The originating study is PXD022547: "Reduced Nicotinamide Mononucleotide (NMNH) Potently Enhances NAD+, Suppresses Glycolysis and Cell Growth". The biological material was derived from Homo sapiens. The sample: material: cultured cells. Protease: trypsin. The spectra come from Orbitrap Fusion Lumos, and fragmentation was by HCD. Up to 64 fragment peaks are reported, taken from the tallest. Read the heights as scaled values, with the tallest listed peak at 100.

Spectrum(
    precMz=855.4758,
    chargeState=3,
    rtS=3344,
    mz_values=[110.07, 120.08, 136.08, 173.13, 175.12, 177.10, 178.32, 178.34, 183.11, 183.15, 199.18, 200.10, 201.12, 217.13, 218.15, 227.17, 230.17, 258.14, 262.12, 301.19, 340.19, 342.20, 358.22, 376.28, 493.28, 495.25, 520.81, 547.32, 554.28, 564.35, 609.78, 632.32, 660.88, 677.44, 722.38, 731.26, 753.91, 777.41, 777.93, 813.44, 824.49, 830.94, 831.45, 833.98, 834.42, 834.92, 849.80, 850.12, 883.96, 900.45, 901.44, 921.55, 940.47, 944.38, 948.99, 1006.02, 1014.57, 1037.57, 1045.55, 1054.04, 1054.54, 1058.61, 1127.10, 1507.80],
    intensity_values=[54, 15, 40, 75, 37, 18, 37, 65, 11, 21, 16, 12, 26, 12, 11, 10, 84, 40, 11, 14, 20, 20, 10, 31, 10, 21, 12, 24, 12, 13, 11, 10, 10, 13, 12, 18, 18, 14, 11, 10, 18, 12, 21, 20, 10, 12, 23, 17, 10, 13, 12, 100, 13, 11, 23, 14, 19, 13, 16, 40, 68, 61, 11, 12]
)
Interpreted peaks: immonium H (110.07), immonium F (120.08), immonium Y (136.08), y1 (175.12), a2 (199.18), b2 (227.17), whole tag (230.17), b7^2+ (547.32), y4 (564.35), b9^2+ (660.88), y5 (677.44), b11^2+ (753.91), b12-18^2+ (813.44), y6 (824.49), parent-17^3+ (849.80), y7 (921.55), y8 (1058.61)
Proposed peptide: ILQHK(tmt)DELNADHPFIYIIR
Match probability: 0.99
Matched intensity: 37%; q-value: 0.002; Observed mass: 2563.406 Da; Residues whose order the peaks leave open: Q3-E7, L8-N9, A10-D11, Y16-I18